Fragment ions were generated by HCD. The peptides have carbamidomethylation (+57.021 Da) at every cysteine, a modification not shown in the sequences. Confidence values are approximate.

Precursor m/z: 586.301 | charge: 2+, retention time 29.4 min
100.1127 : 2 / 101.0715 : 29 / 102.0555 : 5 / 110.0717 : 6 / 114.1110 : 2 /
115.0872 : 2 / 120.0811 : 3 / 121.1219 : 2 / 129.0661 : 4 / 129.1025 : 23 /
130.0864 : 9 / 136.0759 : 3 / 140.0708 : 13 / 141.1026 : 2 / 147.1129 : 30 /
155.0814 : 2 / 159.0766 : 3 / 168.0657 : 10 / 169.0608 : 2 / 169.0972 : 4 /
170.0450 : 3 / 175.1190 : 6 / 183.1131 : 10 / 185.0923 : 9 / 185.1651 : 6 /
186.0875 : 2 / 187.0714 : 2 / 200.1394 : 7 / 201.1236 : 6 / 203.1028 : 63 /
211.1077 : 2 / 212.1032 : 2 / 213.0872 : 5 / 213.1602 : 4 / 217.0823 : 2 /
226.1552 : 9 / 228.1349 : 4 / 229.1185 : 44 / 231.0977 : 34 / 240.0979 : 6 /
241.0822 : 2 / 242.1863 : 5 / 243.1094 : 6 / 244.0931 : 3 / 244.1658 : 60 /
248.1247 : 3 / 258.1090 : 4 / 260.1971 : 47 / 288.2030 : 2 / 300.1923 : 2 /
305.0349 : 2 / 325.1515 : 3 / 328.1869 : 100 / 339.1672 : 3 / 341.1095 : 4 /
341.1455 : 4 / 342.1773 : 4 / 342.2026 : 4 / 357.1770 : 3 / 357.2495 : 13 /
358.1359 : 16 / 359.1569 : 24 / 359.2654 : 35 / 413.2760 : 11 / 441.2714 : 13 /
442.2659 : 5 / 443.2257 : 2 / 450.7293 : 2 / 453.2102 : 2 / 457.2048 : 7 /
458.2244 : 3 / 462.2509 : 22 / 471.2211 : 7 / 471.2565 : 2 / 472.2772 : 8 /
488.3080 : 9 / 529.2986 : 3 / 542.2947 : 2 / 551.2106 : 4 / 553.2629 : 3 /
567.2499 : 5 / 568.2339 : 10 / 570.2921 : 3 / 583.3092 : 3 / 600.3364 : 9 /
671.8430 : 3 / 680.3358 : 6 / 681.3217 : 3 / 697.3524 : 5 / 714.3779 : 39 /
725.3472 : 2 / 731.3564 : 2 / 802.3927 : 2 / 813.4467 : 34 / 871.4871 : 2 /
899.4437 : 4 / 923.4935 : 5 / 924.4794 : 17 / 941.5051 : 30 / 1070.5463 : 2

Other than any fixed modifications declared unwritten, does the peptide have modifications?
Negative.

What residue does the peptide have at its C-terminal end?
K, lysine.

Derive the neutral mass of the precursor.
Neutral mass = 2 × (m/z − 1.00728) = 1170.587 Da.

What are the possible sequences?
1. TEQVNQDLPK - very strong, 99%

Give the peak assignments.
* 101.0715 = imm. Q
* 102.0555 = imm. E
* 129.1025 = y1-H2O
* 130.0864 = y1-NH3
* 147.1129 = y1
* 200.1394 = int QV-CO
* 201.1236 = int DL-CO
* 203.1028 = a2
* 213.0872 = b2-H2O
* 226.1552 = y2-H2O
* 228.1349 = int QV
* 229.1185 = int DL
* 231.0977 = b2
* 240.0979 = int EQ-H2O
* 243.1094 = int NQ
* 244.0931 = int QD
* 244.1658 = y2
* 258.1090 = int EQ
* 339.1672 = int EQV-H2O
* 341.1455 = b3-H2O
* 342.1773 = int QVN
* 357.1770 = int EQV
* 357.2495 = y3
* 358.1359 = int NQD
* 359.1569 = b3
* 457.2048 = int VNQD
* 458.2244 = b4
* 462.2509 = y8-H2O^2+
* 471.2211 = int EQVN
* 471.2565 = y8^2+
* 472.2772 = y4
* 583.3092 = y5-NH3
* 600.3364 = y5
* 697.3524 = y6-NH3
* 714.3779 = y6
* 813.4467 = y7
* 923.4935 = y8-H2O
* 924.4794 = y8-NH3
* 941.5051 = y8
* 1070.5463 = y9